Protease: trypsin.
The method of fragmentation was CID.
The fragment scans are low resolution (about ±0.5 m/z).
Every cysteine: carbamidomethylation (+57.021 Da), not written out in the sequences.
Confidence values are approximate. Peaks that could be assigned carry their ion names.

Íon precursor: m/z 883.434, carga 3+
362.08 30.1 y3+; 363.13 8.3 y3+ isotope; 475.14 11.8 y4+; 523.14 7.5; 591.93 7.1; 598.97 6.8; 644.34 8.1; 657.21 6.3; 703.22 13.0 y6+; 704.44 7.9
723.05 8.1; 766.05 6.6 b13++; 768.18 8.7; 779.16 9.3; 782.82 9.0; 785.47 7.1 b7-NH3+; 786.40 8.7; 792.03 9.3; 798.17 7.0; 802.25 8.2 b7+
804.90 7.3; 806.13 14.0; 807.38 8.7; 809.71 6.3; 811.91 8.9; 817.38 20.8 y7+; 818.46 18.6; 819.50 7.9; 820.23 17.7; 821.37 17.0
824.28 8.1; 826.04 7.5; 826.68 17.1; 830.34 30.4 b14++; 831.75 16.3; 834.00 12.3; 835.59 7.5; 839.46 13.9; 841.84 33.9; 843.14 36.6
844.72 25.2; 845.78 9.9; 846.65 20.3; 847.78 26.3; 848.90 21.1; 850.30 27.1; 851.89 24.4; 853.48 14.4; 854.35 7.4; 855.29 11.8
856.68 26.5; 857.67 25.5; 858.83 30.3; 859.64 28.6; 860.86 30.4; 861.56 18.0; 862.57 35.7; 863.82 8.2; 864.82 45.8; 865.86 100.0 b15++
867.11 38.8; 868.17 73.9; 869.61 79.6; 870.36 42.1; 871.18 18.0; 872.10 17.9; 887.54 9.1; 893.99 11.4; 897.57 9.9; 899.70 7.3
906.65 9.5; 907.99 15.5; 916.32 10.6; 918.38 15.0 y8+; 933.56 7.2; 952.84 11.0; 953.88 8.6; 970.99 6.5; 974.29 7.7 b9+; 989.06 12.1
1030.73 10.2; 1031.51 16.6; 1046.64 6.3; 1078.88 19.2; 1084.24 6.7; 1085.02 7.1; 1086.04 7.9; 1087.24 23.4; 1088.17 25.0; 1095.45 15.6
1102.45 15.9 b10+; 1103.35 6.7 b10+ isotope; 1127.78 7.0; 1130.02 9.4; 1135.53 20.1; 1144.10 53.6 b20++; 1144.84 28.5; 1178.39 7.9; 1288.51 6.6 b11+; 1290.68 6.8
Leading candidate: QPNSLDFATQWLEEATNDLLSQK, probability 0.90
PTMs: none
Elemental formula: C116H178N30O41
Monoisotopic mass: 2647.2766 Da
Measured neutral mass: 2647.280 Da
Order not shown by the fragments: Q1-F7, A8-T9, L12-E13, D18-L19, S21-K23